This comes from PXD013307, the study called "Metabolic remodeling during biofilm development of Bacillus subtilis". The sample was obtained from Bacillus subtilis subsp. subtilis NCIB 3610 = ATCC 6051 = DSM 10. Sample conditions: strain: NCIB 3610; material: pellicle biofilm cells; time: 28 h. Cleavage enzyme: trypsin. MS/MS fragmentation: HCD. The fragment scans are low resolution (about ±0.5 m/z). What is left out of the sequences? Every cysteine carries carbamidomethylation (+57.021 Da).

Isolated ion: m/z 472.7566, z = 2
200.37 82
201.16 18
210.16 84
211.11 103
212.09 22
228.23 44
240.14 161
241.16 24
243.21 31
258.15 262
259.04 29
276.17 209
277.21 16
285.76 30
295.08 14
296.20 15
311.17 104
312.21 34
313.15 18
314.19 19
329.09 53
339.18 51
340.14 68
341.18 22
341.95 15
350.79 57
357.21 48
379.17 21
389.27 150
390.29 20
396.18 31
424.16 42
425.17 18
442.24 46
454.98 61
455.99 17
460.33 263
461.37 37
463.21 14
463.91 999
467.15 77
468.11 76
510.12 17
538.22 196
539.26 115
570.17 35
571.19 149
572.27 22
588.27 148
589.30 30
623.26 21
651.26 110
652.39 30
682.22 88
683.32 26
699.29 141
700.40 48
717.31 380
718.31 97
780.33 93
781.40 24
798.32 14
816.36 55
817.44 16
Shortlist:
1) QVEQALEK: 99%
PTMs: none | Chemical formula: C40H69N11O15 | Precursor error: +1.3 ppm | Explained intensity: 70% | Bonds covered: 6 of 7 | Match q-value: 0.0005 | Protein: Argininosuccinate lyase (argH, O34858) | Species: Bacillus subtilis | Observed mass: 943.499 Da
Marked peaks:
200.37 82 ?
201.16 18 ?
210.16 84 b2-H2O
211.11 103 b2-NH3
212.09 22 ?
228.23 44 b2
240.14 161 ?
241.16 24 ?
243.21 31 ?
258.15 262 y2-H2O
259.04 29 ?
276.17 209 y2
277.21 16 ?
285.76 30 ?
295.08 14 ?
296.20 15 ?
311.17 104 ?
312.21 34 ?
313.15 18 ?
314.19 19 ?
329.09 53 ?
339.18 51 b3-H2O
340.14 68 b3-NH3
341.18 22 ?
341.95 15 ?
350.79 57 ?
357.21 48 b3
379.17 21 ?
389.27 150 y3
390.29 20 y3 iso1
396.18 31 ?
424.16 42 ?
425.17 18 ?
442.24 46 y4-H2O
454.98 61 ?
455.99 17 ?
460.33 263 y4
461.37 37 y4 iso1
463.21 14 ?
463.91 999 precursor-H2O(2+)
467.15 77 b4-H2O
468.11 76 ?
510.12 17 ?
538.22 196 b5-H2O
539.26 115 ?
570.17 35 ?
571.19 149 ?
572.27 22 ?
588.27 148 y5
589.30 30 y5 iso1
623.26 21 ?
651.26 110 b6-H2O
652.39 30 ?
682.22 88 ?
683.32 26 ?
699.29 141 y6-H2O
700.40 48 ?
717.31 380 y6
718.31 97 y6 iso1
780.33 93 b7-H2O
781.40 24 ?
798.32 14 ?
816.36 55 y7
817.44 16 y7 iso1